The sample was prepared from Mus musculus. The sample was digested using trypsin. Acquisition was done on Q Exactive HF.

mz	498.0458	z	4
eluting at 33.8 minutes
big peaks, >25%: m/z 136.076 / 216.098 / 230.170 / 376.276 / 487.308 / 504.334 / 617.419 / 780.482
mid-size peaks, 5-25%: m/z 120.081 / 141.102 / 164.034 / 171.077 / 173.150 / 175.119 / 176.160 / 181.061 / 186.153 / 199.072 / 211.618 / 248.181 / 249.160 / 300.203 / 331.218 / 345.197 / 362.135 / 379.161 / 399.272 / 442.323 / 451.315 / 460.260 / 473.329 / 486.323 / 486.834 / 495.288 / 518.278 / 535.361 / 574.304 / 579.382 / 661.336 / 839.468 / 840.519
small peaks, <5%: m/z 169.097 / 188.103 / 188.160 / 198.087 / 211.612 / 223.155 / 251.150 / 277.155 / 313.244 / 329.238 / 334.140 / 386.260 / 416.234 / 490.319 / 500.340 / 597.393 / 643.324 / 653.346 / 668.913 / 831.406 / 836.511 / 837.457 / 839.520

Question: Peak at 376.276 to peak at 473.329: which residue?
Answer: For a gap of 97.053, the match is proline (P), with residue mass 97.053.

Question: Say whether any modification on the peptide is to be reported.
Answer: Yes; a TMT 6/10/11-plex tag on the N-terminus, a TMT 6/10/11-plex tag on K11 and a TMT 6/10/11-plex tag on K13.

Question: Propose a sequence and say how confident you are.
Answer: (tmt)-TENSTSAPAAK(tmt)PK(tmt)
Posterior probability: 0.99
Alternative assignments: none

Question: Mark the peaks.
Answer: 230.170: cleaved tag, 331.218: b(1), 376.276: y(1), 451.315: y(4)^2, 460.260: b(2), 473.329: y(2), 486.834: y(5)^2, 535.361: y(6)^2, 574.304: b(3), 643.324: b(4)-18, 661.336: b(4), 831.406: b(6)-18

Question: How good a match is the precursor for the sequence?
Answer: Error +1.5 ppm vs. calculated m/z 498.0450.

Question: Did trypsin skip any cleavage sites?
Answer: No missed cleavages.

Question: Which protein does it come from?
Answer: Histone H1.0 (H1-0, P10922), residues 2 to 14 (shared; other genes: 1).